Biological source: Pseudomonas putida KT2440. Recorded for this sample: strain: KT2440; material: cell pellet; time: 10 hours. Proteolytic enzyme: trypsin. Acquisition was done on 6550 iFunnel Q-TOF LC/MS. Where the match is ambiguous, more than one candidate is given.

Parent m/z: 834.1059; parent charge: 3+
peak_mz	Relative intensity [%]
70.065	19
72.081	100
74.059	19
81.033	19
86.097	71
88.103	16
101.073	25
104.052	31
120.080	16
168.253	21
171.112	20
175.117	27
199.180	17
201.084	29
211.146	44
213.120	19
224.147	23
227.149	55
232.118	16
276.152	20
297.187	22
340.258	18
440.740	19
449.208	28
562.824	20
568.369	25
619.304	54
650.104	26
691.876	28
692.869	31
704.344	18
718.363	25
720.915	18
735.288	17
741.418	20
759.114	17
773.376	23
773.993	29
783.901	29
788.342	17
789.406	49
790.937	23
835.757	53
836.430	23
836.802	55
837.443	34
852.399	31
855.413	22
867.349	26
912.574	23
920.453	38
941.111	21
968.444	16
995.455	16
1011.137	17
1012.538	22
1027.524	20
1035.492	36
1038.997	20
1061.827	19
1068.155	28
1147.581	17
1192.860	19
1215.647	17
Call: LILDLLDAGSLEEVVMAVEDSLR (60%); alternatively LILDLLDADSLEAVVMAVEDSLR (30%)
Another sequence also explains some of the peaks.
Neutral mass: 2499.296 Da
Ions assigned (best match): 72.081 Imm-V; 86.097 Imm-L/I; 104.052 Imm-M; 175.117 y1; 199.180 a2; 340.258 b3; 568.369 b5; 619.304 y5; 718.363 y6; 789.406 y7; 920.453 y8